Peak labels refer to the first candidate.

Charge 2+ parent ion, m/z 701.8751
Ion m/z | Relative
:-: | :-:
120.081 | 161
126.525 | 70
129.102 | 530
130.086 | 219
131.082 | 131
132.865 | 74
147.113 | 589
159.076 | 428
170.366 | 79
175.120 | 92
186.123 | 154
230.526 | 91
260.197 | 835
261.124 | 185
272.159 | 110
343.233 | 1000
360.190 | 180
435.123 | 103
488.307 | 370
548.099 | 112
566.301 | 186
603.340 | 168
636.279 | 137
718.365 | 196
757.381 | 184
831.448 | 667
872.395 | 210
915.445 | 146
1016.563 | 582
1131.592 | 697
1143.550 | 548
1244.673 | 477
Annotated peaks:
260.197  y2
1131.592  y10
831.448  y7
147.113  y1
1016.563  y9
1143.550  b11
129.102  y1-H2O
1244.673  y11
159.076  b2
488.307  y4
130.086  y1-NH3
718.365  y6
566.301  y10^2
603.340  y5
186.123  int(GK)
915.445  b9
131.082  a2
272.159  b3
Match: SALDGKIDDLDLK
Assignment confidence: 99%
Elemental formula: C60H103N15O23
Calculated monoisotopic mass: 1401.7351 Da
Precursor error: +0.4 ppm
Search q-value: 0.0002
Observed mass: 1401.736 Da
Order taken from the database: S1-A2, G5-K6, L10-D11

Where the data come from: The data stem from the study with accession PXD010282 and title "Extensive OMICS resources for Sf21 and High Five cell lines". Species listed for the study: Spodoptera frugiperda and Trichoplusia ni. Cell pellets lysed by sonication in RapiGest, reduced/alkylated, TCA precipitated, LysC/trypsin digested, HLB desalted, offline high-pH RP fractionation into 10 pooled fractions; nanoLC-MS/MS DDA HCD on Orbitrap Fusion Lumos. The sample: strain: High Five; material: cells; extract: tryptic peptides, high pH reversed-phase prefractionated; method: MaxQuant Andromeda peak list, HCD FTMS. Enzyme: trypsin. Processing: isotope clusters collapsed and converted to charge 1; other peaks left as measured.